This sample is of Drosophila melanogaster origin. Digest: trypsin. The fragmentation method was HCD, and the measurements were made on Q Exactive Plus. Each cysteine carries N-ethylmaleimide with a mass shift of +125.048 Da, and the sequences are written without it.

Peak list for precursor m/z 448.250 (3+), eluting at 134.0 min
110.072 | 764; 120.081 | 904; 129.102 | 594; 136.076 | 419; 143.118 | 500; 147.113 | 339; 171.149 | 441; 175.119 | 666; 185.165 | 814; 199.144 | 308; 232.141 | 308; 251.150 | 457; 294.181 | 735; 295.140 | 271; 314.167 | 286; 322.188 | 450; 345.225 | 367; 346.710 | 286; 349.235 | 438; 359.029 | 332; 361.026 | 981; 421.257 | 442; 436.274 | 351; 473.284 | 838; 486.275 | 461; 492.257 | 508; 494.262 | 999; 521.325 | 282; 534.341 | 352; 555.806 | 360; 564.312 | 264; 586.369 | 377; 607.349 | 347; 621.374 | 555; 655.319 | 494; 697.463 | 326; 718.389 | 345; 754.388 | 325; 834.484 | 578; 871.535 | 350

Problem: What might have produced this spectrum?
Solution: IHALEATIAEFK (0.99)

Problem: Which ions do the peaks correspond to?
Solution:
110.07: imm(H)
120.08: imm(F)
129.10: y1-H2O
147.11: y1
251.15: b2
294.18: y2
322.19: b3
494.26: y4
564.31: b5
607.35: y5
718.39: b7-H2O

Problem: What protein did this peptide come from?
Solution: Uncharacterized protein, isoform C (Dmel\CG12213, A8JQY2), residues 177 to 188; number of other genes with the same peptide: 2.

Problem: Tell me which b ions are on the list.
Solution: b2, b3 and b5.

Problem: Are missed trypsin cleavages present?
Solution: No missed sites.